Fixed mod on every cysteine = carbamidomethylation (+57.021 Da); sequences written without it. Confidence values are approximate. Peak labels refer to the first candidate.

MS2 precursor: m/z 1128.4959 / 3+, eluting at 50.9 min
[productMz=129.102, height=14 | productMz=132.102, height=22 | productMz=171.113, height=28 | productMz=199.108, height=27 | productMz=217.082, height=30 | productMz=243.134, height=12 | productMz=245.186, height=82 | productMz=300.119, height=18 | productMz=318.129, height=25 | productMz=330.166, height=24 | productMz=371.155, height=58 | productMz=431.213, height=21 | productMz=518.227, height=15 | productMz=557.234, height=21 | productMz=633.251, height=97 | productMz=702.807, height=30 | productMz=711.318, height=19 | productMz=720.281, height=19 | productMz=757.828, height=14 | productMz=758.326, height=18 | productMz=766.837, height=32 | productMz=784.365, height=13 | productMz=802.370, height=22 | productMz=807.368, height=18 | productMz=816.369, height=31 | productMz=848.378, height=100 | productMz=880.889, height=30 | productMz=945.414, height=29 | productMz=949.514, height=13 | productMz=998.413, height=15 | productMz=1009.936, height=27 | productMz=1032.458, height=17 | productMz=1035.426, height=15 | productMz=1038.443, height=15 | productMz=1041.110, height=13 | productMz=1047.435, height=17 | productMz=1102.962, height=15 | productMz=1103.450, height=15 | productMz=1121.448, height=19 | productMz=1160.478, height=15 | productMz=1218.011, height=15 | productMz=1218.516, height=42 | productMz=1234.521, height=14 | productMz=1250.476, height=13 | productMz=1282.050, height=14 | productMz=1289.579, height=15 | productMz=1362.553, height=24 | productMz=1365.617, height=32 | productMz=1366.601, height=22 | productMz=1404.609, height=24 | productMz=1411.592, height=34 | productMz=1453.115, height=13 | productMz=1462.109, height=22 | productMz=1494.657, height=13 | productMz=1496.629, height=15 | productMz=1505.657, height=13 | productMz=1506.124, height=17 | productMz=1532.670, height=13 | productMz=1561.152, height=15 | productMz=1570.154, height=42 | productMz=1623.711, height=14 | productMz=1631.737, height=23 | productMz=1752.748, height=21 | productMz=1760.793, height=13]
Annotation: 132.102 = y1 +L | 245.186 = y2 +L | 949.514 = y8 | 1365.617 = y12 | 1494.657 = y13 +E | 1623.711 = y14 +E | 1752.748 = y15 +E | 199.108 = b2 +PT | 371.155 = b4 +GD | 518.227 = b5 +F | 633.251 = b6 +D | 720.281 = b7 +S | 848.378 = b8 +K | 1032.458 = b10 +PS | 1289.579 = b12 +WA | 1404.609 = b13 +D | 702.807 = b13^2 | 1532.670 = b14 +Q | 766.837 = b14^2 | 1631.737 = b15 +V | 816.369 = b15^2 | 1760.793 = b16 +E | 880.889 = b16^2 | 1009.936 = b18^2 +EE | 1038.443 = b19^2 +G | 1102.962 = b20^2 +E | 1160.478 = b21^2 +D | 1218.011 = b22^2 +D | 1282.050 = b23^2 +K | 1411.592 = b25^2 +CV | 1462.109 = b26^2 +T | 1570.154 = b28^2 +SE | 757.828 = b14-H2O^2 | 758.326 = b14-NH3^2 | 807.368 = b15-H2O^2 | 1453.115 = b26-H2O^2 | 1496.629 = b27-H2O^2 | 1561.152 = b28-H2O^2 | 171.113 = a2 | 217.082 = internal-SE | 243.134 = internal-EL | 300.119 = internal-TSE-H2O | 318.129 = internal-TSE | 330.166 = internal-SEL | 431.213 = internal-TSEL | 557.234 = internal-PSWAD | 1218.516 = b22^2 M+1
Likeliest peptide: PTGDFDSKPSWADQVEEEGEDDKCVTSELL (99%)
Theoretical neutral mass: 3382.4671 Da
Precursor error: -0.4 ppm
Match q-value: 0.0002
Protein match: Eukaryotic translation initiation factor 3 subunit G (EIF3G, O75821)
Position in protein: 2-31
Species: Homo sapiens
Neutral mass: 3382.466 Da

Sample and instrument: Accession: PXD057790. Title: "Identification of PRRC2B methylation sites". The sample under study is from Homo sapiens. Protease for the digest: chymotrypsin. Note that the data were acquired on Q Exactive with HCD fragmentation.